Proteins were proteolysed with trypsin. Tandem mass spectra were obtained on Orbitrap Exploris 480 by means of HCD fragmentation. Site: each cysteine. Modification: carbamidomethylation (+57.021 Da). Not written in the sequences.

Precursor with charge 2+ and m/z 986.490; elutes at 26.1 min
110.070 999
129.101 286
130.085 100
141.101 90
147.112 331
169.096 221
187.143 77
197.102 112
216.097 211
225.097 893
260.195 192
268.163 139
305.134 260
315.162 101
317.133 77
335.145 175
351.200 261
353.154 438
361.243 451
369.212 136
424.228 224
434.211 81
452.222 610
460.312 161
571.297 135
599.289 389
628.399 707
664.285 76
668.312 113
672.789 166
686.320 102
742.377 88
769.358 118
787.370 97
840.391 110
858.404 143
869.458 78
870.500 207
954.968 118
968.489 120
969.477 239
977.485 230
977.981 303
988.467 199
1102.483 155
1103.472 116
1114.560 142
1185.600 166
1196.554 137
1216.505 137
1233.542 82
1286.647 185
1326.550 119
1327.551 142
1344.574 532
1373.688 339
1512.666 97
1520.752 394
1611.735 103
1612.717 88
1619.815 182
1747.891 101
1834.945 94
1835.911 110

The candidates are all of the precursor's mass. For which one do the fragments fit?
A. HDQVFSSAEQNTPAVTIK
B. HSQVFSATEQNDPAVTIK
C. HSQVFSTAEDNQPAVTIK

Chosen: C (HSQVFSTAEDNQPAVTIK).

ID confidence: high, 99%
Fragment annotation:
  147.11 y1
  260.20 y2
  361.24 y3
  460.31 y4
  628.40 y6
  870.50 y8
  1114.56 y10
  1185.60 y11
  1286.65 y12
  1373.69 y13
  1520.75 y14
  1619.82 y15
  1747.89 y16
  225.10 b2
  353.15 b3
  452.22 b4
  599.29 b5
  686.32 b6
  787.37 b7
  858.40 b8
  1102.48 b10
  1216.51 b11
  1344.57 b12
  672.79 b12^2+
  1512.67 b14
  1611.74 b15
  129.10 y1-H2O
  130.09 y1-NH3
  968.49 y9-NH3
  335.15 b3-H2O
  434.21 b4-H2O
  668.31 b6-H2O
  769.36 b7-H2O
  840.39 b8-H2O
  1326.55 b12-H2O
  1327.55 b12-NH3
  664.29 b12-NH3^2+
  197.10 a2
  424.23 a4
  571.30 a5
  977.49 precursor-H2O^2+
  977.98 precursor-NH3^2+
  141.10 int. PA-CO
  169.10 int. PA
  216.10 int. SQ
  268.16 int. PAV
  315.16 int. SQV
  369.21 int. PAVT
  110.07 Imm-H